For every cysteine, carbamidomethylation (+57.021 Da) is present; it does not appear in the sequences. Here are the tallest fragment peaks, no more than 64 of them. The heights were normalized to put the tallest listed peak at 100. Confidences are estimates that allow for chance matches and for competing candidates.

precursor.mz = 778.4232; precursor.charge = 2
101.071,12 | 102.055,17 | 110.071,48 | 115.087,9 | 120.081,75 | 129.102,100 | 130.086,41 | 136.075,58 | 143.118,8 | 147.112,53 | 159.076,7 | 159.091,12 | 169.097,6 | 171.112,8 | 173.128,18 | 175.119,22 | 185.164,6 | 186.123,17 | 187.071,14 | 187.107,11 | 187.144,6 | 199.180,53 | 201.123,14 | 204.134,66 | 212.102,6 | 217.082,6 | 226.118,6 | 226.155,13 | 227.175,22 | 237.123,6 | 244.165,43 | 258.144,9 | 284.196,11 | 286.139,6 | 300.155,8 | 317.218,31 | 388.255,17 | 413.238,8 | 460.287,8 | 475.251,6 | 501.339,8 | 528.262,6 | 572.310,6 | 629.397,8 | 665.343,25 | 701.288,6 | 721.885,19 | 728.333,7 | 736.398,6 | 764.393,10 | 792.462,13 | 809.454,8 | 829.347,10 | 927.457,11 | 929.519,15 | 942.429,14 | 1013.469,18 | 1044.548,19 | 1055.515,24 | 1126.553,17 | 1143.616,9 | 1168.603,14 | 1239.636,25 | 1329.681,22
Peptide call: LLGEVDHYQLALGK
Conf.: very strong
Calculated monoisotopic mass: 1554.8406 Da
Intensity explained: 71%
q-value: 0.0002
Protein: Ficolin-3 (FCN3, O75636)
Protein's organism: Homo sapiens
Assigned peaks:
147.112	y1
204.134	y2
317.218	y3
388.255	y4
501.339	y5
629.397	y6
792.462	y7
929.519	y8
1044.548	y9
1143.616	y10
572.310	y10²⁺
1329.681	y12
665.343	y12²⁺
721.885	y13²⁺
227.175	b2
284.196	b3
413.238	b4
764.393	b7
927.457	b8
1055.515	b9
528.262	b9²⁺
1168.603	b10
1239.636	b11
129.102	y1-H2O
130.086	y1-NH3
186.123	y2-H2O
187.107	y2-NH3
199.180	a2
736.398	a7
143.118	int. LG-CO
159.076	int. GE-CO
171.112	int. LG
187.071	int. GE
286.139	int. GEV
300.155	int. LGE
101.071	immonium Q
102.055	immonium E
110.071	immonium H
136.075	immonium Y

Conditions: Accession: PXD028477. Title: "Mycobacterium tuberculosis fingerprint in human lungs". Species in the dataset: Homo sapiens and Mycobacterium tuberculosis H37Rv. The sample: material: exhaled breath condensate; extract: total protein, trypsin digest. The protease used was trypsin. The instrument was Q Exactive HF-X.